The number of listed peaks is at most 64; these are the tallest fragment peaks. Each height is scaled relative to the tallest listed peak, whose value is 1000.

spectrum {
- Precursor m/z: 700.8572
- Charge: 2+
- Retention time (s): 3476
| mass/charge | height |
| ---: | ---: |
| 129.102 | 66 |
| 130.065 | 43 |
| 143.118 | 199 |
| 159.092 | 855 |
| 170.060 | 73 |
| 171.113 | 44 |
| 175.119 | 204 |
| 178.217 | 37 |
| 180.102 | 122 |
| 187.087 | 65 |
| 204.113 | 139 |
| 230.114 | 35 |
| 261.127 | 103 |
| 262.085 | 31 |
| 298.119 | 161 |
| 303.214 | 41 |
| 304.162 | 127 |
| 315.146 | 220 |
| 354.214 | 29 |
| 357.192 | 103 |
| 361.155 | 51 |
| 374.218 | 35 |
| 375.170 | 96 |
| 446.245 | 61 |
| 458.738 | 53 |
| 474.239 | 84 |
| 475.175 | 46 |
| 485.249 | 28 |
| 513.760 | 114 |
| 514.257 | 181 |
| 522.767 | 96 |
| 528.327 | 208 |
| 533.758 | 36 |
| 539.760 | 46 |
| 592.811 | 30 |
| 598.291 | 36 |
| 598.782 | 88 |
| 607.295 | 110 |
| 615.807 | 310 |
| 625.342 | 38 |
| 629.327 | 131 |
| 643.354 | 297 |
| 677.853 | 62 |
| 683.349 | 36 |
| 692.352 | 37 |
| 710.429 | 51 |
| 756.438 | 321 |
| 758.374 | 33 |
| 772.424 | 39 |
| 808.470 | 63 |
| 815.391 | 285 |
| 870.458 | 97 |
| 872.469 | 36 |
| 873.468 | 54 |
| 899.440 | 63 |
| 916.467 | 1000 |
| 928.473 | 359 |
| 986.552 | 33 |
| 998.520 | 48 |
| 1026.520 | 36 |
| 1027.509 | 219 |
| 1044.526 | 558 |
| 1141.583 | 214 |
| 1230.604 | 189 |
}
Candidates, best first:
* GIWQC[Carbamidomethyl]LS[Formyl]PQKR - highly likely, 90%
Modifications: carbamidomethylation on C5 and formylation on S7
Molecular formula: C61H97N19O17S
Theoretical neutral mass: 1399.7031 Da
Precursor mass error: -2.3 ppm
Share of listed intensity explained: 62%
Bonds covered: 8 of 10
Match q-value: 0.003
Ions assigned: 175.119 y1, 303.214 y2, 528.327 y4, 643.354 y5, 756.438 y6, 916.467 y7, 458.738 y7^2, 1044.526 y8, 522.767 y8^2, 1230.604 y9, 615.807 y9^2, 171.113 b2, 357.192 b3, 485.249 b4, 625.342 y5-18, 899.440 y7-17, 1026.520 y8-18, 513.760 y8-18^2, 514.257 y8-17^2, 607.295 y9-17^2, 143.118 a2, 692.352 precursor-17^2, 315.146 internal-WQ, 354.214 internal-PQK, 475.175 internal-WQC[Carbamidomethyl], 159.092 imm W

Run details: The material is from Homo sapiens. The proteins underwent trypsin digestion. The peptides were measured on Orbitrap Fusion Lumos.